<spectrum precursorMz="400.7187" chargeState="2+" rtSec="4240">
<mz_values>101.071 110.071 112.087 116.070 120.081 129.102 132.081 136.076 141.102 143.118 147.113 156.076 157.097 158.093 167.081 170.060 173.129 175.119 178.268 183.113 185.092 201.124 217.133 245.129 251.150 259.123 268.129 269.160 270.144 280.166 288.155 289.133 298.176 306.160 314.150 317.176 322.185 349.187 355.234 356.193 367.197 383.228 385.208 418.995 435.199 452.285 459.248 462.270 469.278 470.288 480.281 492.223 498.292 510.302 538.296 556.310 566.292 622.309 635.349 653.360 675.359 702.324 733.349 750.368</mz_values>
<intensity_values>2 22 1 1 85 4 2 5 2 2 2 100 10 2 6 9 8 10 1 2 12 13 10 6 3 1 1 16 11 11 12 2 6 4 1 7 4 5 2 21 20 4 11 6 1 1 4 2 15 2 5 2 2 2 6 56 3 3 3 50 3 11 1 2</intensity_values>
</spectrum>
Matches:
  FPSLSIH [99%]
Modifications: none | Formula: C38H57N9O10 | Mass error: +0.0 ppm | Matched intensity: 78% | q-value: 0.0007 | Neutral mass: 799.423 Da
Identified fragments: H immonium = 110.071, F immonium = 120.081, y1 = 156.076, internal-PS-CO = 157.097, internal-PS-H2O = 167.081, internal-SL-CO = 173.129, internal-SL-H2O = 183.113, internal-PS = 185.092, internal-SL = 201.124, a2 = 217.133, b2 = 245.129, y2-H2O = 251.150, y2 = 269.160, internal-SLS-H2O = 270.144, internal-PSL-H2O = 280.166, internal-SLS = 288.155, internal-PSL = 298.176, b3-H2O = 314.150, y3 = 356.193, internal-PSLS = 385.208, y4 = 469.278, internal-PSLSI = 498.292, y5-H2O = 538.296, y5 = 556.310, y6-H2O = 635.349, y6 = 653.360

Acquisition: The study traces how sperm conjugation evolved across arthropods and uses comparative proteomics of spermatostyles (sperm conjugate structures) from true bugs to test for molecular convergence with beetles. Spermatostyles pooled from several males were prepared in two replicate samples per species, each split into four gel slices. Proteins were proteolysed with trypsin. MS instrument: Orbitrap Fusion Lumos.